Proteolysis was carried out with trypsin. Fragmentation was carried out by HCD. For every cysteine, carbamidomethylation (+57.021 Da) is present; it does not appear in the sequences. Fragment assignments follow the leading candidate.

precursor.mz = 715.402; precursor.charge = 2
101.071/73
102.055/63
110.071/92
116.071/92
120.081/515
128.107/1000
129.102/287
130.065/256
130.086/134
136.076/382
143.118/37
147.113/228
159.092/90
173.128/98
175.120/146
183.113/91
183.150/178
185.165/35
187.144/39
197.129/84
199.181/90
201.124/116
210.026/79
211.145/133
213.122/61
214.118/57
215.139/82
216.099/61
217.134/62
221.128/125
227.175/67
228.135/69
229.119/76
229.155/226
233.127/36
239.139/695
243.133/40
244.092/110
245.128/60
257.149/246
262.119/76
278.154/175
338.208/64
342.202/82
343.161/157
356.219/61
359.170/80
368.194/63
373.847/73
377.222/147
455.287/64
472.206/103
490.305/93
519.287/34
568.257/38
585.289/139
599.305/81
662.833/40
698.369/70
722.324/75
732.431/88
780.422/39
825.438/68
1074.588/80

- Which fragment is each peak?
  147.113 [y1], 278.154 [y2], 377.222 [y3], 490.305 [y4], 732.431 [y6], 1074.588 [y9], 257.149 [b2], 356.219 [b3], 599.305 [b5], 698.369 [b6], 129.102 [y1-H2O], 130.086 [y1-NH3], 239.139 [b2-H2O], 338.208 [b3-H2O], 128.107 [a1], 229.155 [a2], 173.128 [internal-TV-CO], 183.113 [internal-TV-H2O], 199.181 [internal-LL-CO], 201.124 [internal-TV], 214.118 [internal-VN], 215.139 [internal-EL-CO], 216.099 [internal-NE-CO], 227.175 [internal-LL], 229.119 [internal-EV], 243.133 [internal-EL], 244.092 [internal-NE], 342.202 [internal-VEL], 343.161 [internal-VNE], 455.287 [internal-VELL], 472.206 [internal-NEVE], 102.055 [immonium E]

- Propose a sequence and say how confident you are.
  [Acetyl]-ITVNEVELLVMK (confidence 0.99)

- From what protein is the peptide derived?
  26S proteasome non-ATPase regulatory subunit 13 (PSMD13, Q9UNM6), residues 302 to 313.

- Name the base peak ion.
  Peak at m/z 128.107, assigned a1: the first residue (I), charge 1+, minus CO.

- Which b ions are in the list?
  b2, b3, b5 and b6.

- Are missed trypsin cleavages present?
  It has none.